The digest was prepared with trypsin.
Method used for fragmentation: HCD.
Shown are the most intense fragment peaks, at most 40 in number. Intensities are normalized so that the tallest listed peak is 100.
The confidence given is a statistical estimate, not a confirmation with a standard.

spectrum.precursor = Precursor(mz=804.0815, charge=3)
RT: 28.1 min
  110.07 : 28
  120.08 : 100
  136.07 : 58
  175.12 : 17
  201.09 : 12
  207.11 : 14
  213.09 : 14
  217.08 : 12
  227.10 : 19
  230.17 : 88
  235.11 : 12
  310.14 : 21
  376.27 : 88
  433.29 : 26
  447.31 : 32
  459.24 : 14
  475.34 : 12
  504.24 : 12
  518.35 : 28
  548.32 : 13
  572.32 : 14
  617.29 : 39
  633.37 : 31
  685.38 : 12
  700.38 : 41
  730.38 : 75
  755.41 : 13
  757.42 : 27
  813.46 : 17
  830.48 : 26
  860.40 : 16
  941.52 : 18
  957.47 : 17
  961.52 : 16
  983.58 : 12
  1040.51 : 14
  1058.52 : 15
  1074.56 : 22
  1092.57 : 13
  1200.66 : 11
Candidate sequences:
1) (+229.16)-EEEIPETISFEMLDAAK(+229.16) (90%)
Modifications: a TMT 6/10/11-plex tag on the N-terminus and a TMT 6/10/11-plex tag on K17 | Chemical formula: C101[13C]8H174N20[15N]2O36S | Matched intensity: 45% | Cleavages seen: 6 of 16 | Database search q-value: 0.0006 | Precursor neutral mass: 2409.223 Da | Residues the ladder does not order: E1-E3, P5-L13
Assigned peaks: y1 376.27, y2 447.31, y3 518.35, y4 633.37, b3 617.29, b4 730.38, immonium F 120.08, intact tag 230.17